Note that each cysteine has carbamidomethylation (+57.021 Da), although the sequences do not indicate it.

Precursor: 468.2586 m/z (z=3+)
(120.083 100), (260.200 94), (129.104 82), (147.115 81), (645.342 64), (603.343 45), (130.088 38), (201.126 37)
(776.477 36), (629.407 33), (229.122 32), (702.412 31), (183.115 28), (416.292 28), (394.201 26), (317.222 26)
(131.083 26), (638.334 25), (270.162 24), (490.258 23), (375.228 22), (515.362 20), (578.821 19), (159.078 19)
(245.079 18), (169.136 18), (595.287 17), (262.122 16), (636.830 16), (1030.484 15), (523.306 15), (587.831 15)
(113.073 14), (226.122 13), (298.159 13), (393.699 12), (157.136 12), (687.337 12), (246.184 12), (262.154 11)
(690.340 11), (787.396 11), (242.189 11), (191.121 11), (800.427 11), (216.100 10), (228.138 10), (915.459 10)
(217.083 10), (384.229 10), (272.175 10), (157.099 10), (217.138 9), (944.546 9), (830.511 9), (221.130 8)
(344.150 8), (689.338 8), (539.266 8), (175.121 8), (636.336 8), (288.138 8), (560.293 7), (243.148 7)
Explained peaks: y_1 147.115, y_2 260.200, y_3 375.228, y_4 490.258, y_5 603.343, y_6 702.412, y_7 830.511, y_8 944.546, y_9++ 523.306, y_10++ 587.831, y_11++ 645.342, b_2 229.122, b_7 800.427, y_1-H2O 129.104, y_1-NH3 130.088, y_2-H2O 242.189, y_10-H2O++ 578.821, y_11-H2O++ 636.336, y_11-NH3++ 636.830, a_2 201.126, int(TN) 216.100, int(DE-CO) 217.083, int(NK) 243.148, int(DE) 245.079, int(IDD) 344.150
Putative IDs:
- LDETNKVIDDLK: 99%
Chemical formula: C60H103N15O23
Calculated monoisotopic mass: 1401.7351 Da
Intensity explained: 51%
From protein: Daptomycin-sensing surface protein LiaX (liaX, A0AAW9JQL8)
Position in protein: 113-124
Measured neutral mass: 1401.754 Da
Stretches of unproven order: none

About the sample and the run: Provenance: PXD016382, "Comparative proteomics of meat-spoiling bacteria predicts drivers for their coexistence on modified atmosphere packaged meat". Conditions of this sample: material: bacterial cells; medium: meat simulation medium; time: exponential growth phase. Digest: trypsin. Note that the data were acquired on Q Exactive HF-X with HCD fragmentation.